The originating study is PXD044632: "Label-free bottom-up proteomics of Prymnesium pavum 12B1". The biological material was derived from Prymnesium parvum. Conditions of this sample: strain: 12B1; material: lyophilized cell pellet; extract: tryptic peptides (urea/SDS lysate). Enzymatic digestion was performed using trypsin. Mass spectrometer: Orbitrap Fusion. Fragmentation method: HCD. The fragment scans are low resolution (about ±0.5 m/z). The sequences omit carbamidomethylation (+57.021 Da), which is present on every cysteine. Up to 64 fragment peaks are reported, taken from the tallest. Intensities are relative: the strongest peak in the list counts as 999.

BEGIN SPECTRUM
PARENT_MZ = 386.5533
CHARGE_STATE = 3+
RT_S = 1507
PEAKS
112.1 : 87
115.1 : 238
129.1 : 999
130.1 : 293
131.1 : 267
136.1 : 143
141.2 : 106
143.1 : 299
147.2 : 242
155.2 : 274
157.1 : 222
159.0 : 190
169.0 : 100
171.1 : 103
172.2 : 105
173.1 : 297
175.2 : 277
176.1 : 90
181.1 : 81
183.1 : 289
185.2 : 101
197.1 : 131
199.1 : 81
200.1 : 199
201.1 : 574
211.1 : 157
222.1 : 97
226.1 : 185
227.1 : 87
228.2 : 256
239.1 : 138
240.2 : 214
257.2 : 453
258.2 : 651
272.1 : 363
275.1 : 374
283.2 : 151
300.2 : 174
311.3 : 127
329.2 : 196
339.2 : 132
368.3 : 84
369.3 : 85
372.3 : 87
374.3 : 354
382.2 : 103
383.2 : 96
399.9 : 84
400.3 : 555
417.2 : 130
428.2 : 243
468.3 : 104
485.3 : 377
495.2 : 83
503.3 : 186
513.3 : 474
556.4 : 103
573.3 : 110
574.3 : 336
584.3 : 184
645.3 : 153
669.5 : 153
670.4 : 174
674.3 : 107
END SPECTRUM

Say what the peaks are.
y1 +K	147.2
y2 +Q	275.1
y3 +V	374.3
y4 +E	503.3
y5 +A	574.3
y6 +A	645.3
b2 +KA	200.1
b3 +E	329.2
b4 +A	400.3
b4++	201.1
b5 +L	513.3
b6 +A	584.3
y1-H2O	129.1
y2-NH3	258.2
b2-NH3	183.1
b4-H2O	382.2
a2	172.2
b5++ or y2-H2O	257.2

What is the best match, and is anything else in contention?
KAEALAAEVQK
How sure: very strong, 99%

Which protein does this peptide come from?
Methyl-accepting transducer domain-containing protein (AB1Y20_013149, A0AB34IMR1), residues 937 to 947.